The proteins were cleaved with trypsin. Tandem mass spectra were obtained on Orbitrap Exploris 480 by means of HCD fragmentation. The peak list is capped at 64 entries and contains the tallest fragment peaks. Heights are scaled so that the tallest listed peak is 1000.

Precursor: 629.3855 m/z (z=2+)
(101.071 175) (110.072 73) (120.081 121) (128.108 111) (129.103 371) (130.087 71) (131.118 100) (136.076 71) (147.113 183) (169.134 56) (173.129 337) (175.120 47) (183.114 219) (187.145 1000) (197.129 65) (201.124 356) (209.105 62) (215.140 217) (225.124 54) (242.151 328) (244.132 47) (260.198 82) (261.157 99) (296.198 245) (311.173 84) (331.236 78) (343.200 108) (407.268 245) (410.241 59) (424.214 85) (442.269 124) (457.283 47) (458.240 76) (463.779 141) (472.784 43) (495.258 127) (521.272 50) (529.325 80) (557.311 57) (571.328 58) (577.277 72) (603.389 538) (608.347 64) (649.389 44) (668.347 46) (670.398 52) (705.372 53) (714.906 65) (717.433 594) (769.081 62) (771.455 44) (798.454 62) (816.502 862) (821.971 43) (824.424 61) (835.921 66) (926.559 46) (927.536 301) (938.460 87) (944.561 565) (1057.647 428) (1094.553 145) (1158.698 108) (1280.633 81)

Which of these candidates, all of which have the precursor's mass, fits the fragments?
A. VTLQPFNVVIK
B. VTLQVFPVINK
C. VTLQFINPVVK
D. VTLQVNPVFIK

VTLQVNPVFIK (D).

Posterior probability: 0.99
Labelled peaks: 101.07 = immonium Q, 120.08 = immonium F, 129.10 = y1-H2O, 130.09 = y1-NH3, 147.11 = y1, 169.13 = PV-CO internal, 173.13 = a2, 183.11 = b2-H2O, 187.15 = TL-CO internal, 197.13 = PV internal, 201.12 = b2, 215.14 = TL internal, 242.15 = LQ internal, 260.20 = y2, 296.20 = b3-H2O, 311.17 = VNP internal, 343.20 = TLQ internal, 407.27 = y3, 410.24 = VNPV internal, 442.27 = b4, 457.28 = PVFI internal, 458.24 = NPVF internal, 472.78 = y8^2, 529.33 = y9^2, 603.39 = y5, 717.43 = y6, 816.50 = y7, 927.54 = y8-NH3, 944.56 = y8, 1057.65 = y9, 1158.70 = y10